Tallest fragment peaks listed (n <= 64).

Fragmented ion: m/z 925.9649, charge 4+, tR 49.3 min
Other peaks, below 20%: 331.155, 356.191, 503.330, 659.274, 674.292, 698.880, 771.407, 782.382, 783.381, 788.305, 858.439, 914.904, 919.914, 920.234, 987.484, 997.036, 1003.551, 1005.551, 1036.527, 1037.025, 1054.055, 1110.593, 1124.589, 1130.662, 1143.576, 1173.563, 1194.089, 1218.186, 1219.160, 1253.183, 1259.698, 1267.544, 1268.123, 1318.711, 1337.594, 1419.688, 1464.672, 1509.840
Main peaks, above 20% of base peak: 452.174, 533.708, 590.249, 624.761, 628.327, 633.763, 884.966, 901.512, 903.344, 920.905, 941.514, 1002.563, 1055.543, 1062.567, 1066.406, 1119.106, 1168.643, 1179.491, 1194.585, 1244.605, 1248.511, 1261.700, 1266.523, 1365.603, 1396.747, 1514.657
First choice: [Carbamyl]-RMPC[Carbamidomethyl]AEDYLSVVLNQLC[Carbamidomethyl]VLHEKTPVSDRVTK
Reliability: probable, 90%
Not ruled out: none
Precursor error: -6.2 ppm
Bond coverage: 19 of 30
Protein: Albumin (ALB, P02768)
Organism: Homo sapiens
Neutral mass: 3699.830 Da
Peak assignments:
ion	m/z
b7+	903.344
b8+	1066.406
y19++	1119.106
y18++	1062.567
b10-H2O++	624.761
b10-H2O+	1248.511
y20++	1168.643
y8+	901.512
y22++	1261.700
b8++	533.708
y16++	941.514
b11+	1365.603
y12+	1396.747
b10+	1266.523
b10++	633.763
y9+	1002.563
b9++	590.249
b7++	452.174
b9+	1179.491
y15++	884.966
y11+	1259.698
y21++	1218.186
y22-NH3++	1253.183
y10+	1130.662
b11-H2O++	674.292
y18-NH3++	1054.055
b12+	1464.672
y17++	1005.551
y4+	503.330
b2+	331.155
y19-NH3++	1110.593
LNQ internal	356.191
y13+	1509.840
y17-NH3++	997.036
b5+	659.274
a11+	1337.594
y12++	698.880

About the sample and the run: Species: Homo sapiens. Conditions of this sample: strain: primary adipose-derived stem cells; medium: StemPro E8 serum- and albumin-free medium; time: 24 h preconditioning; method: nanoUPLC C18 reversed phase, Q Exactive Plus, positive mode, label-free. The proteins had been digested by trypsin. Ions fragmented via HCD.